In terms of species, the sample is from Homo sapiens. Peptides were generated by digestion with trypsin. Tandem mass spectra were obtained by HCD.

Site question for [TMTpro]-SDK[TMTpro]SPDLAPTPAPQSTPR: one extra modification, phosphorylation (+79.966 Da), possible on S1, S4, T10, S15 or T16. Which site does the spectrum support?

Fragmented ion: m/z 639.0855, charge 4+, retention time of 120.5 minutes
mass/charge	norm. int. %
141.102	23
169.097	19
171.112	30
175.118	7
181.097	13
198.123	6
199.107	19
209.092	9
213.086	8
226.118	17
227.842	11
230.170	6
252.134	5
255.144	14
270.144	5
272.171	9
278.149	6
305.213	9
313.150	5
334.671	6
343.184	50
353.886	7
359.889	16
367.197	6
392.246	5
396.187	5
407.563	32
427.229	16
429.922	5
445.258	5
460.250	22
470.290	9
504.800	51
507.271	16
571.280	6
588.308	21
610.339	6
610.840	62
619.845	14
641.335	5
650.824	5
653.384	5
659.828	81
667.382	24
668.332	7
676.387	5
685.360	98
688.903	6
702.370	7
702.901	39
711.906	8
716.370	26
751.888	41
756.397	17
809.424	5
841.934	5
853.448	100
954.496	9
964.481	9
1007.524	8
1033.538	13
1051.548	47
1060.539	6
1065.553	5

[TMTpro]-SDK[TMTpro]S[Phospho]PDLAPTPAPQSTPR, with S4 as the site. Modification at S4 explains b1 at 392.246, b3 2+ at 470.290 and b2 at 507.271; modification at S1 does not. b6 2+ at 659.828, b8 2+ at 751.888 and y10 at 1051.548 can be matched with the modification on S4, but not with it on T10. Evidence: b6 2+ at 659.828, y6 at 685.360 and y8 at 853.448. Fits S4. Does not fit S15.

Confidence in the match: 99%
Assigned peaks: 141.102 -> AP-CO internal; 169.097 -> AP internal; 171.112 -> PT-CO internal; 175.118 -> y1; 181.097 -> PT-H2O internal; 198.123 -> PQ-CO internal; 199.107 -> PT internal; 213.086 -> PD internal; 226.118 -> PQ internal; 252.134 -> APT-H2O internal; 255.144 -> y2-NH3; 270.144 -> APT internal; 272.171 -> y2; 305.213 -> whole tag; 313.150 -> PQS internal; 334.671 -> y6-NH3 2+; 343.184 -> y6 2+; 367.197 -> APTP internal; 392.246 -> b1; 427.229 -> y8 2+; 460.250 -> y4; 470.290 -> b3 2+; 504.800 -> b4-H3PO4 2+; 507.271 -> b2; 571.280 -> y5-NH3; 588.308 -> y5; 610.840 -> b6-H3PO4 2+; 650.824 -> b6-H2O 2+; 659.828 -> b6 2+; 667.382 -> b7-H3PO4 2+; 668.332 -> y6-NH3; 685.360 -> y6; 702.901 -> b8-H3PO4 2+; 716.370 -> b7 2+; 751.888 -> b8 2+; 756.397 -> y7; 841.934 -> b10-H2O 2+; 853.448 -> y8; 954.496 -> y9; 1033.538 -> y10-H2O; 1051.548 -> y10